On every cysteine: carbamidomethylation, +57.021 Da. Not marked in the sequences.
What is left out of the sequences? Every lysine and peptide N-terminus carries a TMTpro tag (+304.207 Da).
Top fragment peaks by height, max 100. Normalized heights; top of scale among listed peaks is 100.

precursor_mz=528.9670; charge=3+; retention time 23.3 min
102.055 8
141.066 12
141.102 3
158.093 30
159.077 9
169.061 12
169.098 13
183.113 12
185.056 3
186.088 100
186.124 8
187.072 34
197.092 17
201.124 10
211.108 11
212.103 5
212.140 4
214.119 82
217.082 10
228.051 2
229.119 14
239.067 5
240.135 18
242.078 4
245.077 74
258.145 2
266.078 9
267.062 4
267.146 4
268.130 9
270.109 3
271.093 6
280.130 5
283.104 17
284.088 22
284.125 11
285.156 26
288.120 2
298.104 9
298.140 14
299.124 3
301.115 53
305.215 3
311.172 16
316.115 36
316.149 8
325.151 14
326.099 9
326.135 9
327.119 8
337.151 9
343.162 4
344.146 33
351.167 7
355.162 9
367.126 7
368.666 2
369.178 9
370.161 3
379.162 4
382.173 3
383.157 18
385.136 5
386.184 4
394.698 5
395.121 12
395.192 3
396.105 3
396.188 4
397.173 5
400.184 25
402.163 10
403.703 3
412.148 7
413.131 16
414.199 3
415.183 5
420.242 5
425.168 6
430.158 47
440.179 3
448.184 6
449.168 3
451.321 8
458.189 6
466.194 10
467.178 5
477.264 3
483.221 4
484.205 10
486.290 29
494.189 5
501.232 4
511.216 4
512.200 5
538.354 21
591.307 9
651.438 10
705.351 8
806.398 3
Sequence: DGNNTQLSK
Match probability: 90%
Modified residues: only the fixed ones | Monoisotopic mass: 1583.8764 Da | Precursor error: +1.7 ppm | Intensity explained: 6% | Cleavages seen: 8 of 8 | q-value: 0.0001 | Protein match: Protein S100-A11 (S100a11, P50543) | Taxon: Mus musculus | Precursor neutral mass: 1583.879 Da
Peak assignments:
| m/z | ion |
|---|---|
| 538.354 | y2 |
| 651.438 | y3 |
| 591.307 | b3 |
| 705.351 | b4 |
| 451.321 | y1 |
| 420.242 | b1 |
| 477.264 | b2 |
| 806.398 | b5 |
| 305.215 | whole tag |

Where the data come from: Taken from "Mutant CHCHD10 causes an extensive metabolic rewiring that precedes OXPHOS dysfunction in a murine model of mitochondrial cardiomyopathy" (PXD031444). The biological source of the sample is Mus musculus. Sample conditions: material: heart. Digestion protease: trypsin. Instrument and fragmentation method: Orbitrap Fusion Lumos, HCD.